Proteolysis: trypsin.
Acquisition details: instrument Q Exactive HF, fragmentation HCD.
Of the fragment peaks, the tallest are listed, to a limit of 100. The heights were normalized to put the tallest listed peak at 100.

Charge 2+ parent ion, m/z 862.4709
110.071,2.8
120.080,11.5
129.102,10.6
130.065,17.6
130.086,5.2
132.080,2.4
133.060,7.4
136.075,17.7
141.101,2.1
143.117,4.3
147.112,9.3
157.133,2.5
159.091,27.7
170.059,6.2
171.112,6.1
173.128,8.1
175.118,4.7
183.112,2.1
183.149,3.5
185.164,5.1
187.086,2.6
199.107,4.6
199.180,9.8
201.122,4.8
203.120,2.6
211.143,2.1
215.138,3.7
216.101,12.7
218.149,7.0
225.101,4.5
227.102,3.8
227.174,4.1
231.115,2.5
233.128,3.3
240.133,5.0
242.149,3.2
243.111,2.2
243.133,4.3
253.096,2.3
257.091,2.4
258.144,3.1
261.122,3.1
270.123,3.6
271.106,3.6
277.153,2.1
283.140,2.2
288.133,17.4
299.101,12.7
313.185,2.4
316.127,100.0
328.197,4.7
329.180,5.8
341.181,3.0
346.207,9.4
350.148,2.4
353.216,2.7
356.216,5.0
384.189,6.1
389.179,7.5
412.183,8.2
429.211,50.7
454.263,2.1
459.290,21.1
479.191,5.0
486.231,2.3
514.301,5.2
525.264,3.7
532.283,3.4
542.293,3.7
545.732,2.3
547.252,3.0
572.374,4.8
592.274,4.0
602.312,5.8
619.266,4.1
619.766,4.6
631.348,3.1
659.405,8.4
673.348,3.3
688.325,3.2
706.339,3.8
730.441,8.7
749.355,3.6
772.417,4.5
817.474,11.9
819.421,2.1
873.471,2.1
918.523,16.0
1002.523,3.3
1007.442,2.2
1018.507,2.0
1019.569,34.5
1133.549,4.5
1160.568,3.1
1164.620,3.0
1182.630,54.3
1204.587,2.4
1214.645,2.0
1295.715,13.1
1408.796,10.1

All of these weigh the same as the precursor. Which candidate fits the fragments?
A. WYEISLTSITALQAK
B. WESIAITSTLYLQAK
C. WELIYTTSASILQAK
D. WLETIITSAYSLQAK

C, which is WELIYTTSASILQAK.

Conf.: 99%
Assignments: 316.13 is b2 | 1182.63 is y11 | 429.21 is b3 | 1019.57 is y10 | 159.09 is Imm-W | 459.29 is y4 | 136.08 is Imm-Y | 288.13 is a2 | 918.52 is y9 | 1295.72 is y12 | 817.47 is y8 | 129.10 is y1-H2O | 1408.80 is y13 | 199.18 is int. LI-CO | 346.21 is y3 | 147.11 is y1 | 730.44 is y7 | 659.41 is y6 | 218.15 is y2 | 329.18 is y3-NH3 | 130.09 is y1-NH3 | 514.30 is a4 | 356.22 is int. ELI | 201.12 is y2-NH3 | 572.37 is y5 | 328.20 is y3-H2O | 243.13 is int. EL | 227.17 is int. LI | 542.29 is b4 | 215.14 is int. EL-CO | 242.15 is int. LQ | 1164.62 is y11-H2O | 313.19 is int. LQA | 277.15 is int. IY